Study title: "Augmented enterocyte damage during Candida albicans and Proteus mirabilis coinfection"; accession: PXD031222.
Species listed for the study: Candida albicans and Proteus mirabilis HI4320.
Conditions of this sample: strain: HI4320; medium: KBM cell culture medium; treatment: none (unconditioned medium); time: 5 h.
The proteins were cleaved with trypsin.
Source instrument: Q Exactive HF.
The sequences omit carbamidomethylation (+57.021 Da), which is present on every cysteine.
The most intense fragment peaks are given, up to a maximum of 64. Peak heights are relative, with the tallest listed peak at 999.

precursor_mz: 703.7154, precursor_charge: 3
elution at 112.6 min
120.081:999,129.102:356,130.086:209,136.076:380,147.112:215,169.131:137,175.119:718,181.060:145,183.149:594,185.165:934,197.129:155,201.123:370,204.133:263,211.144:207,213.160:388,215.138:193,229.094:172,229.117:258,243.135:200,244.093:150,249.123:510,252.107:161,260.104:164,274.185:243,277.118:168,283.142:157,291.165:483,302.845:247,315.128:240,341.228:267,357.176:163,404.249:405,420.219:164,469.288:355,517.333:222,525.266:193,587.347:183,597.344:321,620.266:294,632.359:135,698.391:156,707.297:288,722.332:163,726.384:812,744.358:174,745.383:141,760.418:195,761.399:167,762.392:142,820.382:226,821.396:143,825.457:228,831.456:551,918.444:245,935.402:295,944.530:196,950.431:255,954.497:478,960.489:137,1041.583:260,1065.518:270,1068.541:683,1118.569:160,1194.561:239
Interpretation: RAIQQEVENPLAQDILSGK (confidence 99%)
Calculated monoisotopic mass: 2108.1226 Da
Explained intensity: 39%
Backbone bonds with an ion: 16 of 18
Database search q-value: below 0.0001
Protein: Chaperone protein ClpB (clpB, B4EUX6)
Taxon: Proteus mirabilis
Order not shown by the fragments: R1-I3
Fragment ions: 129.10 y1-H2O, 130.09 y1-NH3, 147.11 y1, 204.13 y2, 291.17 y3, 315.13 internal-AQD, 341.23 b3, 357.18 internal-QEV, 404.25 y4, 469.29 b4, 517.33 y5, 525.27 internal-PLAQD, 597.34 b5, 632.36 y6, 698.39 a6, 726.38 b6, 760.42 y7, 825.46 b7, 831.46 y8, 944.53 y9, 954.50 b8, 1041.58 y10, 1068.54 b9